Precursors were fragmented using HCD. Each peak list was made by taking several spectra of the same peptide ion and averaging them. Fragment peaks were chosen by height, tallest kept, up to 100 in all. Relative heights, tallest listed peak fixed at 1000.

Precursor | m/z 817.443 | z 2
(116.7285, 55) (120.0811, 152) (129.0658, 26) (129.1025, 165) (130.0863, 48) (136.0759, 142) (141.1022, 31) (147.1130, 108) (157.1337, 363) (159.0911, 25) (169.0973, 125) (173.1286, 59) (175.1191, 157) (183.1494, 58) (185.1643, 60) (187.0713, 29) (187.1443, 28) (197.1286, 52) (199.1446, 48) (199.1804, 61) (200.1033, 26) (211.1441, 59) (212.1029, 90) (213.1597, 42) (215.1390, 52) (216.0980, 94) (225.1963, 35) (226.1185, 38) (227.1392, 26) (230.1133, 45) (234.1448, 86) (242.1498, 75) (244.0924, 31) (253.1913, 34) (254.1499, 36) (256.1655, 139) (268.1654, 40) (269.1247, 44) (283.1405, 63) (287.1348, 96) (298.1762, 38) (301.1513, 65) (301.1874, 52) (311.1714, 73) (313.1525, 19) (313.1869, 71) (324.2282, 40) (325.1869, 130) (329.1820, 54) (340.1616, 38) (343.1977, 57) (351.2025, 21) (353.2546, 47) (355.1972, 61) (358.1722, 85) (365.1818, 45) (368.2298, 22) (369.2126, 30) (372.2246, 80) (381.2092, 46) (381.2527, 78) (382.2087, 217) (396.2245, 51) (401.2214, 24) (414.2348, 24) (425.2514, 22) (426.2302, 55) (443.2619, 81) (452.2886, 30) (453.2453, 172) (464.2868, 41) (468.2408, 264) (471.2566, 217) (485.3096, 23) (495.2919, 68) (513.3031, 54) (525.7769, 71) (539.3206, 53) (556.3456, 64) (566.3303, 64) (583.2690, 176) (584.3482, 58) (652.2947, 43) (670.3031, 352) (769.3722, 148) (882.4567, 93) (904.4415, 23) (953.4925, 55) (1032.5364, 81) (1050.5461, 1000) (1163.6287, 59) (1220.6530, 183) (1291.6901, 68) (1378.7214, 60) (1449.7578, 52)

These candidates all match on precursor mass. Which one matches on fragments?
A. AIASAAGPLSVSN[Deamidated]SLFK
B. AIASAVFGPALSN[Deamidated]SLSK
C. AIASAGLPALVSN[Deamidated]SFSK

The answer is C. A count of matched b and y ions gives 9 for A, 10 for B and 20 for C.

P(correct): 0.99
Assigned peaks:
120.0811	immonium F
129.0658	AG internal
129.1025	y1-H2O
130.0863	y1-NH3
141.1022	PA-CO internal
147.1130	y1
157.1337	a2
169.0973	PA internal
183.1494	LP-CO internal
185.1643	LV-CO internal
211.1441	LP internal
212.1029	ASA-H2O internal
213.1597	LV internal
216.0980	SAG internal
230.1133	ASA internal
234.1448	y2
242.1498	AGL internal
256.1655	b3
268.1654	GLP internal
287.1348	ASAG internal
325.1869	b4-H2O
329.1820	SAGL internal
343.1977	b4
381.2092	y3
381.2527	PALV internal
396.2245	b5-H2O
414.2348	b5
443.2619	a6
453.2453	b6-H2O
468.2408	y4
471.2566	b6
525.7769	y10^2
566.3303	b7-H2O
583.2690	y5
652.2947	y6-H2O
670.3031	y6
769.3722	y7
882.4567	y8
953.4925	y9
1032.5364	y10-H2O
1050.5461	y10
1163.6287	y11
1220.6530	y12
1291.6901	y13
1378.7214	y14
1449.7578	y15